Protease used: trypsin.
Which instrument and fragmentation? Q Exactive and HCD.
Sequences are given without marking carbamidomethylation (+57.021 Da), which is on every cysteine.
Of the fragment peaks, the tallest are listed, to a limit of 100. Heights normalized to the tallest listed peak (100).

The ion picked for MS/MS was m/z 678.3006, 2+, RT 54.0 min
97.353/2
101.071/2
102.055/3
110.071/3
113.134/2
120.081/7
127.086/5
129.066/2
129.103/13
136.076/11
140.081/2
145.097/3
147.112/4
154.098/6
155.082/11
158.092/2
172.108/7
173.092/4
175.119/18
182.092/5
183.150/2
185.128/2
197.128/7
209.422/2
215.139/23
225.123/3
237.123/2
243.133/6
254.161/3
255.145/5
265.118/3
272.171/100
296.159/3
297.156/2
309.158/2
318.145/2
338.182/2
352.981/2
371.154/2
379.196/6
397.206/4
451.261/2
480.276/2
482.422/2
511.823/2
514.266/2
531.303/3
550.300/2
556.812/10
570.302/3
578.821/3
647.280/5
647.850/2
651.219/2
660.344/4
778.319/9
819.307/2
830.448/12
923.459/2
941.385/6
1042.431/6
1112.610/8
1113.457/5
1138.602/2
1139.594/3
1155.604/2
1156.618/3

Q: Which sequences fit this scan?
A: ELATYMMEDPR
Conf.: secure, 99%
Next best: none

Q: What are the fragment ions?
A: 102.055: a1 | 136.076: immonium Y | 145.097: int. AT-CO | 155.082: int. AT-H2O | 158.092: y1-NH3 | 173.092: int. AT | 175.119: y1 | 185.128: int. LA | 215.139: a2 | 225.123: b2-H2O | 237.123: int. TY-CO | 243.133: b2 | 254.161: y2-H2O | 255.145: y2-NH3 | 265.118: int. TY | 272.171: y2 | 296.159: b3-H2O | 397.206: b4-H2O | 647.280: y5 | 778.319: y6 | 941.385: y7 | 1042.431: y8

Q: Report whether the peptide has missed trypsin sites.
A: None present.

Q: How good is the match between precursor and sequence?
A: Calculated m/z 678.3021 implies an error of -2.3 ppm.

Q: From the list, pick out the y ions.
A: y1, y2, y5, y6, y7 and y8.